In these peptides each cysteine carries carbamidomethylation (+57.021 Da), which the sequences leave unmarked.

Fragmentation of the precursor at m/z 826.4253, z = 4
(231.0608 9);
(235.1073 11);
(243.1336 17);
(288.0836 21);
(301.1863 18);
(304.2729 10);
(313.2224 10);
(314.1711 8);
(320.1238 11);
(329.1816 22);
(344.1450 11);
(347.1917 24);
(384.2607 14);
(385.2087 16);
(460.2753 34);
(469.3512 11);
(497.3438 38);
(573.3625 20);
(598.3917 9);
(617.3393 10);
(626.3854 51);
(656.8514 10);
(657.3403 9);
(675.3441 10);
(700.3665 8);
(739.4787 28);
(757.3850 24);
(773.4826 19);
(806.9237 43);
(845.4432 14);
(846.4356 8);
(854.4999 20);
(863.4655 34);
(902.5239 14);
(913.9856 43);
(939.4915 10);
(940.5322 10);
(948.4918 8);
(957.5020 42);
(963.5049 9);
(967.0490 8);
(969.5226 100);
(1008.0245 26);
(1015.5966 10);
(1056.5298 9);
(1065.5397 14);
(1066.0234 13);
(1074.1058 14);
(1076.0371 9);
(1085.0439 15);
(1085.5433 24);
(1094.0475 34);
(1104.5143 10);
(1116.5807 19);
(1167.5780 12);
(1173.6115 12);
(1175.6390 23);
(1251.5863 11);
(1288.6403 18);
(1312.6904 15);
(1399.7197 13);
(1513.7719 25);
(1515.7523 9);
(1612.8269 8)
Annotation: y3 +EAK 347.19, y4 +I 460.28, y5 +I 573.36, y7 +SL 773.48, y8 +E 902.52, y9 +L 1015.60, y10 +C 1175.64, y11 +H 1312.69, y11^2+ 656.85, y12 +S 1399.72, y12^2+ 700.37, y13 +N 1513.77, y13^2+ 757.39, y14 +V 1612.83, y14^2+ 806.92, y15^2+ +L 863.47, y16^2+ +T 913.99, y17^2+ +S 957.50, y18^2+ +T 1008.02, y19^2+ +D 1065.54, y20^2+ +G 1094.05, y21^2+ +F 1167.58, b3 +KIA 313.22, b4 +A 384.26, b5 +L 497.34, b6 +E 626.39, b7 +I 739.48, b8 +D 854.50, b9 +D 969.52, b10 +F 1116.58, b11 +G 1173.61, b12 +D 1288.64, y3-H2O 329.18, y19-H2O^2+ 1056.53, y20-H2O^2+ 1085.04, y20-NH3^2+ 1085.54, a5 469.35, a6 598.39, int DD 231.06, int LE 243.13, int ALE 314.17, int DFG 320.12, int IDD 344.15, int AALE 385.21
Call: KIAALEIDDFGDTSTLVNSHCLESLIIEAK
Confidence: 99%
Mods: only the fixed ones | Formula: C144H236N36O50S | Matched intensity: 81% | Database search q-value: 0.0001 | Source protein: Acetyl-coenzyme A synthetase (TGGT1_266640, S7UHB7) | Neutral mass: 3301.672 Da | Order not fixed by the main ion series: K1-A3, S24-L25, E28-K30

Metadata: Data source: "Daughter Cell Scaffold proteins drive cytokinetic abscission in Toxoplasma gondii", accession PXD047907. The sample was prepared from Toxoplasma gondii GT1. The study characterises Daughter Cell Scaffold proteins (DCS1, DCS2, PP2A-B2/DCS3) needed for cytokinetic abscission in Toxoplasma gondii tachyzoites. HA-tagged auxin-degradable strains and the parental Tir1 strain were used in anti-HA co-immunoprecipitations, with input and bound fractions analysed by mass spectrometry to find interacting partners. Sample details: material: tachyzoites. For digestion, trypsin was used. Spectra from Q Exactive.